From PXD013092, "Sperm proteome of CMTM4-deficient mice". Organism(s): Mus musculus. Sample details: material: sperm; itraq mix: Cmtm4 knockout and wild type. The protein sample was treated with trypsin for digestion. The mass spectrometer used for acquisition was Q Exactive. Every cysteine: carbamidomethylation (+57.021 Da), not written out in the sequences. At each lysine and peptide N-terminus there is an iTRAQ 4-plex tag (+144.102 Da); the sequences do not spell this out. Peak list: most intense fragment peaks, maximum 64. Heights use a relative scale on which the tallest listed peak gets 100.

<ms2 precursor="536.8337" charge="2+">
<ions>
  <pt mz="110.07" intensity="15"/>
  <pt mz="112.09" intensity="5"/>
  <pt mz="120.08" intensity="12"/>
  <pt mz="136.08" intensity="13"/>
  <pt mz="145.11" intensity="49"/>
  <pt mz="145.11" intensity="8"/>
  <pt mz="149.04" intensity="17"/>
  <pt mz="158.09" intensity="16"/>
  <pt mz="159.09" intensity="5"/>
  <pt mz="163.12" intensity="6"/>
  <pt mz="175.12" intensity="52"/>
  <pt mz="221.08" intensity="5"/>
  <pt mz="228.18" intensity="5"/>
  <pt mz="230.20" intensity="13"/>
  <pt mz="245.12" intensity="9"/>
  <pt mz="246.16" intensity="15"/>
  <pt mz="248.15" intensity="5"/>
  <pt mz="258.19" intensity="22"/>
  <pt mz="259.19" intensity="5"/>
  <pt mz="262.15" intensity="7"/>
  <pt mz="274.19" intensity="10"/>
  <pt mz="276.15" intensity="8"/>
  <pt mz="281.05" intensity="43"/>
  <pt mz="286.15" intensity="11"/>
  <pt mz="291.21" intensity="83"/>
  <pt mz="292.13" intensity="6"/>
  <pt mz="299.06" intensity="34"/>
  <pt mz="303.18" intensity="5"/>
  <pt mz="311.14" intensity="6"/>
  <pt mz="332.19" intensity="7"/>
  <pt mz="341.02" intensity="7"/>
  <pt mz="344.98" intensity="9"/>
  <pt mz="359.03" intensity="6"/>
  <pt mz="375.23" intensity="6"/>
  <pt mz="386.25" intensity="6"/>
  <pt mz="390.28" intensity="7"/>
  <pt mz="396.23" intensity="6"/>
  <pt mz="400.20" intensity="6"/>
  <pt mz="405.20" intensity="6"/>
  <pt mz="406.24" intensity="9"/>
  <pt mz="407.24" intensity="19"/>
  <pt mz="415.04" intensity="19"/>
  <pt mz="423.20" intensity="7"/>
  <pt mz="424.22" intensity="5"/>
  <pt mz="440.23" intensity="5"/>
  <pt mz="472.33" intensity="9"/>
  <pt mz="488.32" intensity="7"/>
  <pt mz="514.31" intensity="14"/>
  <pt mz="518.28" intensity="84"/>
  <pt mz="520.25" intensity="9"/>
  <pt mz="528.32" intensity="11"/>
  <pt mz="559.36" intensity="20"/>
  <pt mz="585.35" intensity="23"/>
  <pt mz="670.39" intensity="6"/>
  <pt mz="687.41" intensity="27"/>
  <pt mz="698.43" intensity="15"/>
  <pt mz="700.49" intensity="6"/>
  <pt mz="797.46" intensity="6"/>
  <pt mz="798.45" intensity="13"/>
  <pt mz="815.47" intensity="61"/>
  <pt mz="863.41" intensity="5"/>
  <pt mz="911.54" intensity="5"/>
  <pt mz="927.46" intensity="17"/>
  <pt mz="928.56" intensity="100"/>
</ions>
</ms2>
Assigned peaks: y1 (175.12); y2 (262.15); y3 (375.23); y4 (488.32); y5 (559.36); y6 (687.41); y7 (815.47); b1 (258.19); b2 (386.25); b3 (514.31); b4 (585.35); b5 (698.43); y1-17 (158.09); y2-17 (245.12); y6-17 (670.39); y7-18 (797.46); y7-17 (798.45); a1 (230.20); parent-17^2 (528.32); R-17 immonium (112.09); whole tag (145.11)
Best match: LQQALLSR (prob. 99%)
Modified residues: only the fixed ones
Elemental formula: C44[13C]3H85N14[15N]O13
Calculated monoisotopic mass: 1071.6522 Da
Share of listed intensity explained: 37%
Bond coverage: 7 of 7
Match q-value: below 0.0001
Source protein: BRISC complex subunit Abraxas 2 (Abraxas2, Q3TCJ1)
Organism: Mus musculus
Observed mass: 1071.653 Da
Residues whose order the peaks leave open: none